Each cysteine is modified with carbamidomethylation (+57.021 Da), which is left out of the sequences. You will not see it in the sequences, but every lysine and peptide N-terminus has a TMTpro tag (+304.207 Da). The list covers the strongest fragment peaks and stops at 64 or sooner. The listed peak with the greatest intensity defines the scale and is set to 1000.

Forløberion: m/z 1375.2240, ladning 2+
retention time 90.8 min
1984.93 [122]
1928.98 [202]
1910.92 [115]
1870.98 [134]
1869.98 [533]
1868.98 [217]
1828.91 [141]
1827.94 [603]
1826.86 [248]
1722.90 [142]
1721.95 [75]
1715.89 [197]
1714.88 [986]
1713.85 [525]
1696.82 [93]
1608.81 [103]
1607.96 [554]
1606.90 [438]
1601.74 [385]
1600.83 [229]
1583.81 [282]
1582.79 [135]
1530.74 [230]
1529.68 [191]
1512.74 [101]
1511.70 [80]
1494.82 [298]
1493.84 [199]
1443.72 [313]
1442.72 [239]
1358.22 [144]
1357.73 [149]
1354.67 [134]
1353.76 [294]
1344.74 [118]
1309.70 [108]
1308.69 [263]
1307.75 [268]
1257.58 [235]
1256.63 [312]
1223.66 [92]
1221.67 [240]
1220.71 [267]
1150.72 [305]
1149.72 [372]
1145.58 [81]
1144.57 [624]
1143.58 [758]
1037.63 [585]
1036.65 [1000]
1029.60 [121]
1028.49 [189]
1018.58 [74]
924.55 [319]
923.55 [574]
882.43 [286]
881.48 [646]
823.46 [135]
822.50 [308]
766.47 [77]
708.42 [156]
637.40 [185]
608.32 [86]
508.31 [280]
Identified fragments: y7 1036.65 | b8 1143.58 | b6 881.48 | b8 isotope 1144.57 | y7 isotope 1037.63 | y6 923.55 | b14 1713.85 | y13 1606.90 | y8 1149.72 | y6 isotope 924.55 | b9 1256.63 | y5 822.50 | y8 isotope 1150.72 | b10-H2O 1353.76 | b6 isotope 882.43 | y2 508.31 | y10 1307.75 | y9 1220.71 | y10 isotope 1308.69 | b15 1826.86 | y9 isotope 1221.67 | b11 1442.72 | b9 isotope 1257.58 | b13 1600.83 | y15 1868.98 | y12 1493.84 | b12 1529.68 | b7 1028.49 | y3 637.40 | y4 708.42 | b13-H2O 1582.79 | y5 isotope 823.46 | b10-H2O isotope 1354.67 | b7 isotope 1029.60 | b3 608.32 | b12-H2O 1511.70 | b5 766.47 | y14 1721.95 | y7-H2O 1018.58
Call: TTTGTDFDLDASAILTNAEGK (prob. 0.99)
Molecular formula: C106[13C]14H195N25[15N]4O43 | Monoisotopic mass: 2748.4315 Da | Mass error: +0.7 ppm | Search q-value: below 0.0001 | Taxon: Streptomyces formicae | Measured neutral mass: 2748.433 Da | Order not shown by the fragments: T1-T3, G4-T5, D10-A11, G20-K21

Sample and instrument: Material from Streptomyces formicae was analysed. Experimental condition: material: whole-cell biomass; medium: SFM agar; time: 5 days growth. Digestion was done with trypsin. Instrument: Orbitrap Eclipse (fragmentation by CID). Expect fragment mass errors of up to 0.5 m/z.